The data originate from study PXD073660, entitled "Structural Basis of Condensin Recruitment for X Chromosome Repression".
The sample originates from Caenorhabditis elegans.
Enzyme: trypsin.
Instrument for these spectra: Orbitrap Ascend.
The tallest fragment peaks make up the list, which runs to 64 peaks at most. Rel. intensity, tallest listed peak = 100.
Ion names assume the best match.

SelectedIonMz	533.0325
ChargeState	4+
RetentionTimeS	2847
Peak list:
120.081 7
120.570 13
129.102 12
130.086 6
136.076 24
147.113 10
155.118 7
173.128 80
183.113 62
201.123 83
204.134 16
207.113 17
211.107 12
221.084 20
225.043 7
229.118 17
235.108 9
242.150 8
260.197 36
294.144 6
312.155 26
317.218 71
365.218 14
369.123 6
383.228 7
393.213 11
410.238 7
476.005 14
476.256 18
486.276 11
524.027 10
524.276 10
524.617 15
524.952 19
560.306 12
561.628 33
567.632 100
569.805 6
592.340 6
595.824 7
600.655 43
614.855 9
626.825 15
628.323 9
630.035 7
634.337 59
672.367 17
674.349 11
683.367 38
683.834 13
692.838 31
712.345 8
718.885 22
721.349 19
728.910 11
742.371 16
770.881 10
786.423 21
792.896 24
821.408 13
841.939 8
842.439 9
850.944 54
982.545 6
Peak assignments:
mz,ion
567.63,y14 3+
201.12,a2
634.34,y16 3+
850.94,y14 2+
600.66,y15 3+
260.20,y2
312.16,b3-H2O
786.42,y13 2+
524.95,y13 3+ M+1
476.26,y16 4+ M+1
672.37,y11 2+
229.12,b2
524.62,y13 3+
476.01,y16 4+
129.10,y1-H2O
211.11,b2-H2O
486.28,y12 3+
728.91,y12 2+
147.11,y1
842.44,b14 2+
614.86,y10 2+
242.15,internal-QI
841.94,y14-H2O 2+
410.24,y10 3+
130.09,y1-NH3
Assignment: EVTVEDLDEK(+57.02)RAQIADLK [45%]; alternatively EVTVEDLDEKRAQIAD(+57.02)LK [15%]; alternatively EVTVEDLDE(+57.02)KRAQIADLK [10%]
Positional isomers that this scan does not fully resolve.
Observed mass: 2128.101 Da